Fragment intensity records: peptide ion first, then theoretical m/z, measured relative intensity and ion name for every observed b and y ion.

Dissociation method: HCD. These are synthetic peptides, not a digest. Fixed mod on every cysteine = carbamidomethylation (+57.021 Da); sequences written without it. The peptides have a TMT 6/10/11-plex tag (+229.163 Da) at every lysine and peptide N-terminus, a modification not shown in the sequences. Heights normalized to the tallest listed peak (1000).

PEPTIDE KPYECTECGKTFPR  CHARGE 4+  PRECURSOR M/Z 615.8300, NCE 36
mz[175.1190]=300 [y1]
mz[272.1717]=150 [y2]
mz[294.2177]=780 [b1 2+]
mz[419.2401]=50 [y3]
mz[424.2757]=140 [b3 2+]
mz[467.7872]=50 [y6 2+]
mz[488.7970]=260 [b4 2+]
mz[547.8026]=230 [y7 2+]
mz[568.8124]=140 [b5 2+]
mz[587.4281]=260 [b1]
mz[612.3239]=210 [y8 2+]
mz[619.3362]=110 [b6 2+]
mz[647.6774]=130 [b10 3+]
mz[662.8477]=130 [y9 2+]
mz[681.3600]=250 [b11 3+]
mz[683.8575]=240 [b7 2+]
mz[730.3828]=210 [b12 3+]
mz[742.8630]=250 [y10 2+]
mz[762.7337]=230 [b13 3+]
mz[807.3843]=250 [y11 2+]
mz[888.9160]=120 [y12 2+]
mz[937.4423]=1000 [y13 2+]

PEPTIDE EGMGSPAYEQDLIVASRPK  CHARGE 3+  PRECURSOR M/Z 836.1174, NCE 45
mz[359.2128]=470 [b1]
mz[376.2757]=450 [y1]
mz[416.2343]=420 [b2]
mz[443.7872]=30 [y6 2+]
mz[473.3285]=1000 [y2]
mz[547.2748]=360 [b3]
mz[556.8713]=70 [y8 2+]
mz[604.2962]=550 [b4]
mz[629.4296]=20 [y3]
mz[691.3282]=980 [b5]
mz[716.4617]=70 [y4]
mz[787.4988]=120 [y5]
mz[824.4670]=20 [y12 2+]
mz[859.4181]=640 [b7]
mz[886.5671]=210 [y6]
mz[999.6512]=130 [y7]
mz[1022.4814]=100 [b8]
mz[1112.7354]=150 [y8]
mz[1151.5240]=70 [b9]
mz[1227.7622]=70 [y9]
mz[1355.8208]=50 [y10]
mz[1394.6096]=70 [b11]
mz[1484.8634]=30 [y11]

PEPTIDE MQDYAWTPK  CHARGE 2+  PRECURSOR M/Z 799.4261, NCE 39
mz[361.2107]=230 [b1]
mz[376.2757]=260 [y1]
mz[473.3285]=1000 [y2]
mz[489.2693]=130 [b2]
mz[574.3762]=170 [y3]
mz[604.2962]=600 [b3]
mz[760.4555]=80 [y4]
mz[767.3596]=220 [b4]
mz[831.4926]=40 [y5]
mz[838.3967]=310 [b5]
mz[994.5559]=50 [y6]
mz[1024.4760]=100 [b6]
mz[1109.5829]=10 [y7]
mz[1125.5237]=60 [b7]